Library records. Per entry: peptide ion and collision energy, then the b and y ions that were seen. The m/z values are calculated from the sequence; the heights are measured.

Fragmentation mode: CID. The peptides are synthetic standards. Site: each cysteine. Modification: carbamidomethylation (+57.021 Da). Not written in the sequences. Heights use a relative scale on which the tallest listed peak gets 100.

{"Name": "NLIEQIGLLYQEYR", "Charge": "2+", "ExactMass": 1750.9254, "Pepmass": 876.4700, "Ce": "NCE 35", "peaks": [[338.182, 9, "y2"], [341.218, 11, "b3"], [467.225, 16, "y3"], [470.261, 6, "b4"], [492.761, 1, "y7++"], [521.272, 1, "y8++"], [595.283, 35, "y4"], [598.320, 9, "b5"], [641.843, 1, "y10++"], [706.364, 2, "y11++"], [711.404, 45, "b6"], [758.347, 77, "y5"], [762.906, 12, "y12++"], [768.425, 9, "b7"], [819.448, 2, "y13++"], [871.431, 22, "y6"], [881.509, 3, "b8"], [984.515, 18, "y7"], [994.593, 46, "b9"], [1041.536, 100, "y8"], [1154.620, 19, "y9"], [1157.656, 24, "b10"], [1282.679, 12, "y10"], [1285.715, 10, "b11"], [1411.722, 23, "y11"], [1414.758, 10, "b12"], [1524.806, 3, "y12"], [1577.821, 7, "b13"]]}

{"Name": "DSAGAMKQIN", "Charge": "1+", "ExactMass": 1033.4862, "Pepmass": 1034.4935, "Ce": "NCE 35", "peaks": [[331.125, 1, "b4"], [374.203, 1, "y3"], [402.162, 4, "b5"], [502.298, 10, "y4"], [533.202, 19, "b6"], [633.339, 9, "y5"], [661.297, 9, "b7"], [704.376, 1, "y6"], [761.397, 7, "y7"], [789.356, 54, "b8"], [832.435, 7, "y8"], [902.440, 100, "b9"], [919.467, 48, "y9"]]}

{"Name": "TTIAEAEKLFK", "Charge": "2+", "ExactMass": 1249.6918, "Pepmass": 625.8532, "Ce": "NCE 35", "peaks": [[203.103, 5, "b2"], [294.181, 12, "y2"], [316.187, 5, "b3"], [332.705, 1, "y5++"], [368.224, 1, "y6++"], [387.224, 6, "b4"], [407.265, 13, "y3"], [422.724, 1, "b8++"], [432.745, 3, "y7++"], [468.263, 14, "y8++"], [479.266, 1, "b9++"], [516.266, 4, "b5"], [524.805, 100, "y9++"], [535.360, 20, "y4"], [575.329, 18, "y10++"], [587.304, 3, "b6"], [664.403, 15, "y5"], [716.346, 4, "b7"], [735.440, 42, "y6"], [844.441, 5, "b8"], [864.483, 52, "y7"], [935.520, 79, "y8"], [957.525, 17, "b9"], [1048.604, 28, "y9"], [1104.594, 15, "b10"], [1149.651, 1, "y10"]]}

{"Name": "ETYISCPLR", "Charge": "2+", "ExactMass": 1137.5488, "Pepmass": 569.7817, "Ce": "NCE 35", "peaks": [[175.119, 27, "y1"], [231.098, 4, "b2"], [273.147, 2, "y4++"], [288.203, 51, "y2"], [373.205, 5, "y6++"], [385.256, 34, "y3"], [394.161, 8, "b3"], [505.260, 39, "y8++"], [507.245, 11, "b4"], [545.286, 35, "y4"], [594.277, 100, "b5"], [632.318, 13, "y5"], [754.308, 7, "b6"], [851.360, 41, "b7"], [908.466, 5, "y7"], [964.444, 49, "b8"], [1009.514, 7, "y8"]]}

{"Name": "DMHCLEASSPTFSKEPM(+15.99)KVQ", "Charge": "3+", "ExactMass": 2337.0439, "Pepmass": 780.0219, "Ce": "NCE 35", "peaks": [[246.145, 4, "y2"], [247.075, 1, "b2"], [261.141, 2, "y4++"], [329.128, 1, "b5++"], [374.189, 6, "y6++"], [374.240, 6, "y3"], [384.134, 14, "b3"], [393.649, 2, "b6++"], [429.168, 3, "b7++"], [438.236, 2, "y7++"], [481.752, 2, "y8++"], [516.200, 6, "b9++"], [521.275, 2, "y4"], [544.164, 15, "b4"], [555.287, 5, "y9++"], [615.250, 15, "b11++"], [618.328, 34, "y5"], [654.337, 26, "y11++"], [657.248, 15, "b5"], [688.784, 21, "b12++"], [741.369, 100, "y13++"], [747.371, 40, "y6"], [786.291, 10, "b6"], [796.348, 4, "b14++"], [841.409, 29, "y15++"], [857.328, 21, "b7"], [860.869, 36, "b15++"], [875.466, 18, "y7"], [897.951, 52, "y16++"], [909.395, 4, "b16++"], [944.360, 13, "b8"], [962.498, 12, "y8"], [977.966, 70, "y17++"], [982.913, 16, "b17++"], [1031.392, 13, "b9"], [1046.495, 27, "y18++"], [1046.960, 27, "b18++"], [1109.566, 5, "y9"], [1112.016, 1, "y19++"], [1128.445, 1, "b10"], [1210.614, 2, "y10"], [1229.493, 6, "b11"], [1307.666, 5, "y11"], [1376.561, 4, "b12"], [1394.698, 1, "y12"], [1463.593, 3, "b13"], [1481.730, 1, "y13"], [1552.768, 1, "y14"], [1591.688, 1, "b14"], [1720.731, 1, "b15"]]}

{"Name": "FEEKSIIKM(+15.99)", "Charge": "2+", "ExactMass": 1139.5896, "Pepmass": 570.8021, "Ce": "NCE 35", "peaks": [[166.053, 13, "y1"], [267.632, 1, "b4++"], [277.118, 44, "b2"], [294.148, 43, "y2"], [304.178, 1, "y5++"], [311.148, 1, "b5++"], [367.690, 1, "b6++"], [368.225, 3, "y6++"], [406.161, 22, "b3"], [407.232, 31, "y3"], [424.232, 55, "b7++"], [432.747, 67, "y7++"], [488.279, 34, "b8++"], [497.268, 16, "y8++"], [520.316, 16, "y4"], [534.256, 10, "b4"], [607.348, 56, "y5"], [621.288, 11, "b5"], [734.372, 28, "b6"], [735.443, 41, "y6"], [847.456, 100, "b7"], [864.486, 55, "y7"], [975.551, 50, "b8"], [993.529, 6, "y8"]]}